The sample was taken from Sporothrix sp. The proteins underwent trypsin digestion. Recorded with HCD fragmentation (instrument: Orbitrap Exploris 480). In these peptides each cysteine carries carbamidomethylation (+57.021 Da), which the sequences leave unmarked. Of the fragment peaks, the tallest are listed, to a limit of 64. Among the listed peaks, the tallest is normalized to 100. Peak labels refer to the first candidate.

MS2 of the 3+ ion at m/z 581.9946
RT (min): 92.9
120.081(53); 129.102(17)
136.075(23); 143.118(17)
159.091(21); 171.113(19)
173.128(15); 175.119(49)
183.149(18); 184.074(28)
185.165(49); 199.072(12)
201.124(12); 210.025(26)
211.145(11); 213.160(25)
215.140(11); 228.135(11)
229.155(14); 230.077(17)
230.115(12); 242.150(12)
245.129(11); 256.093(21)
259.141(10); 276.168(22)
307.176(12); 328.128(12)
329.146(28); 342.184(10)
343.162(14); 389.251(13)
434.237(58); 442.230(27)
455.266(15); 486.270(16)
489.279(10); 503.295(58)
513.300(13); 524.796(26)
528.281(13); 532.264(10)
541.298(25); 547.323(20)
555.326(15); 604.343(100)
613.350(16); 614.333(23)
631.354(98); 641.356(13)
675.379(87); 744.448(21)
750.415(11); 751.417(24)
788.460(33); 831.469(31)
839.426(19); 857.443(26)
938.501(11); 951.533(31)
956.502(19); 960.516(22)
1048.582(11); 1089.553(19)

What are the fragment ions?
* 175.119 = y1 +R
* 276.168 = y2 +T
* 434.237 = y4 +GT
* 547.323 = y5 +L
* 604.343 = y6 +G
* 675.379 = y7 +A
* 788.460 = y8 +L
* 171.113 = b2 +LG
* 528.281 = b6
* 641.356 = b7 +L
* 857.443 = b9 +SE
* 956.502 = b10 +V
* 259.141 = y2-NH3
* 839.426 = b9-H2O
* 938.501 = b10-H2O
* 143.118 = a2
* 228.135 = internal-GLG
* 242.150 = internal-LAG

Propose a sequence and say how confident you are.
{"LGSAQALSEVLAGLGTTR": "99%"}

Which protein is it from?
Translational activator of GCN4 (GCN1, A0ABP0BLP1, Sporothrix eucalyptigena), residues 1701 to 1718; the same sequence is also encoded elsewhere (other genes: 1).